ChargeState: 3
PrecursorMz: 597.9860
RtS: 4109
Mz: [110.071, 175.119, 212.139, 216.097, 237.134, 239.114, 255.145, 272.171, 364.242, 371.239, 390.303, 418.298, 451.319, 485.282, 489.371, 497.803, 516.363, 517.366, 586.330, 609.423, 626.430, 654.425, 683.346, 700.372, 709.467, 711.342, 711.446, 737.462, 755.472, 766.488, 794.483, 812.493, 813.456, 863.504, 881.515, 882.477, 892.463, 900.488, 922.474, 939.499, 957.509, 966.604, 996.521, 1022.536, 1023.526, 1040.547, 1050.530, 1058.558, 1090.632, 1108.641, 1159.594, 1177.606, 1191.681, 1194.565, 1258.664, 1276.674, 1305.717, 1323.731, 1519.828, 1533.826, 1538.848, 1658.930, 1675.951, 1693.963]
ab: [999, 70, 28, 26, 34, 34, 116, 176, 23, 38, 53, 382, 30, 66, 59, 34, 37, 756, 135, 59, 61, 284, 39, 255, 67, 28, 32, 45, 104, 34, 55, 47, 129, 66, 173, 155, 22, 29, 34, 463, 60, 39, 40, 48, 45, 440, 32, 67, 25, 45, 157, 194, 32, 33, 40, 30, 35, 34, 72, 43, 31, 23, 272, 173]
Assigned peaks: 110.071 -> Imm-H, 175.119 -> y1, 216.097 -> internal-NT, 237.134 -> internal-VH, 239.114 -> internal-HT, 255.145 -> y2-NH3, 272.171 -> y2, 371.239 -> y3, 390.303 -> a1, 418.298 -> b1, 485.282 -> y4, 489.371 -> a2, 497.803 -> b7-H3PO4^2, 517.366 -> b2, 586.330 -> y5, 626.430 -> a3, 654.425 -> b3, 683.346 -> y6-NH3, 700.372 -> y6, 737.462 -> b4-H2O, 755.472 -> b4, 794.483 -> b5-H2O, 812.493 -> b5, 813.456 -> y7, 881.515 -> b6-H3PO4, 882.477 -> y8-H3PO4, 939.499 -> y9-H3PO4, 1040.547 -> y10-H3PO4, 1108.641 -> b8-H3PO4, 1177.606 -> y11-H3PO4, 1276.674 -> y12-H3PO4, 1323.731 -> b10-H3PO4
Best hit: (+304.21)-LVHTGS(+79.97)LNTNVPR (0.98)
PTMs: a TMTpro tag on the N-terminus and phosphorylation on S6 | Formula: C68[13C]7H128N21[15N]2O25P | Calculated mass: 1790.9365 Da | Error: -0.2 ppm | Protein's organism: Rattus norvegicus | Observed mass: 1790.936 Da | Stretches of unproven order: none

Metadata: The specimen is from Rattus norvegicus. The sample: material: hippocampus; time: aged (70 weeks old at start); extract: phosphopeptide enrichment; tmt mix: ethanol gavage and water gavage rats; fraction: 4. The protease used was trypsin. Measurements were performed with Q Exactive HF as the instrument.